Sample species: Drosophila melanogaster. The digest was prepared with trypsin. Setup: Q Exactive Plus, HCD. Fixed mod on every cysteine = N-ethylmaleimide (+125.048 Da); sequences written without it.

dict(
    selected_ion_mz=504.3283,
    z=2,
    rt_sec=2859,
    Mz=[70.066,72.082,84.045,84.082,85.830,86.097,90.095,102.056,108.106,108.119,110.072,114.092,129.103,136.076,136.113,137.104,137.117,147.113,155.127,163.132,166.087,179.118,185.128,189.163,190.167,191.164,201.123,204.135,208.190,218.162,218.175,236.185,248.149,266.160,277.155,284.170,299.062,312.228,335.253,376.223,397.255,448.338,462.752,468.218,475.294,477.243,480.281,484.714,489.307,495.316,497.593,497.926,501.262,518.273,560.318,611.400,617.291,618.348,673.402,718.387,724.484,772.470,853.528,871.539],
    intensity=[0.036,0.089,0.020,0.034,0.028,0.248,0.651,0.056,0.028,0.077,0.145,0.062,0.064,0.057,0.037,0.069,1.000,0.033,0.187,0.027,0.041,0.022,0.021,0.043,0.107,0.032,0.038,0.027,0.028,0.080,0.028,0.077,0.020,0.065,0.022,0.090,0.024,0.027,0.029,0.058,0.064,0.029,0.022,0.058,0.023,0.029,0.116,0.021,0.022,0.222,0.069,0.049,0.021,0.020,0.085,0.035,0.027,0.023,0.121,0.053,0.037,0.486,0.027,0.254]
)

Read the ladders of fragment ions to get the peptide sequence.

In neutral form, the 2+ precursor at m/z 504.3283 has a mass of 1006.642 Da.

Reading from the C-terminal end, the y series starts at water plus a proton (19.018):
y1 155.127: +136.109 = K(+8.01)
y2 284.170: +129.043 = E
y3 397.255: +113.085 = L/I
y4 560.318: +163.063 = Y
y5 673.402: +113.084 = L/I
y6 772.470: +99.068 = V
y7 871.539: +99.069 = V
MH+ exceeds the last y ion by 136.11, corresponding to K(+8.01)

b ladder from the N-terminus, baseline proton = 1.007:
b(n) 236.185: +235.178 = a stretch of undetermined residues
b(n) 335.253: +99.068 = V
b(n) 448.338: +113.085 = L/I
b(n) 611.400: +163.062 = Y
b(n) 724.484: +113.084 = L/I
b(n) 853.528: +129.044 = E
Subtract the last b ion from the whole peptide (MH+, less water): 136.11 = K(+8.01)

The peptide comes out as K[Label:13C(6)15N(2)]VVLYIEK[Label:13C(6)15N(2)], calculated mass 1006.640 Da. These steps cannot tell L from I.

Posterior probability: 99%
Fragment ions: 72.082 -> immonium V; 84.045 -> immonium E-H2O; 86.097 -> immonium L/I; 102.056 -> immonium E; 136.076 -> immonium Y; 137.117 -> y1-H2O; 155.127 -> y1; 208.190 -> a2; 218.175 -> b2-H2O; 236.185 -> b2; 266.160 -> y2-H2O; 284.170 -> y2; 312.228 -> internal-VVL; 335.253 -> b3; 376.223 -> internal-VLY; 397.255 -> y3; 448.338 -> b4; 475.294 -> internal-VVLY; 489.307 -> internal-VLYI; 560.318 -> y4; 611.400 -> b5; 673.402 -> y5; 724.484 -> b6; 772.470 -> y6; 853.528 -> b7; 871.539 -> y7